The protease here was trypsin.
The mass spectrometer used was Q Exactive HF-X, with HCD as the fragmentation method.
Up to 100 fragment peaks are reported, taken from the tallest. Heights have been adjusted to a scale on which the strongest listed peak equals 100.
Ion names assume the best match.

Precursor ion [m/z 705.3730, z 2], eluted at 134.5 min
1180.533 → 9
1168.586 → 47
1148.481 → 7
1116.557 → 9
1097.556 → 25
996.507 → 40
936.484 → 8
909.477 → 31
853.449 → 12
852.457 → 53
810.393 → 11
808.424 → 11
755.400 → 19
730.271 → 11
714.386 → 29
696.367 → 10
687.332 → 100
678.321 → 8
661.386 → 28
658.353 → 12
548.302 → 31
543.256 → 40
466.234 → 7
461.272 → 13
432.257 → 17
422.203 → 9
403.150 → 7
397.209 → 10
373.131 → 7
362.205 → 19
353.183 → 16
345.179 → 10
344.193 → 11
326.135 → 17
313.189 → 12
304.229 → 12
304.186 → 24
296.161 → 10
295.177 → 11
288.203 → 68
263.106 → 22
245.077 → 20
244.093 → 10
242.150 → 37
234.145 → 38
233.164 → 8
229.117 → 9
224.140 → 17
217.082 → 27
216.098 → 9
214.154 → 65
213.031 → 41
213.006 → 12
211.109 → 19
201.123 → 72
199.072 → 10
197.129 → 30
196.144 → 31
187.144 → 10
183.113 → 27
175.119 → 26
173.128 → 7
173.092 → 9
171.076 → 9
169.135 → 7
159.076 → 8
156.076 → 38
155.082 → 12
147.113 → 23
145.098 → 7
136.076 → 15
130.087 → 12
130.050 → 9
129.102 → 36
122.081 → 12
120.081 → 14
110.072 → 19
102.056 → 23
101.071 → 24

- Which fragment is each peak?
  y1 at 175.119, y2 at 288.203, y4 at 432.257, y6 at 658.353, y7 at 755.400, y8 at 852.457, y9 at 909.477, y10 at 996.507, y11 at 1097.556, y12 at 1168.586, b2 at 242.150, b3 at 313.189, b2-18 at 224.140, b3-18 at 295.177, b3-17 at 296.161, b4-17 at 397.209, a1 at 101.071, a2 at 214.154, p-18^2+ at 696.367, imm E at 102.056

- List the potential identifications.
  QIATSGPPPESGLR [99%]

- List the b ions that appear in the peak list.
  b2 and b3.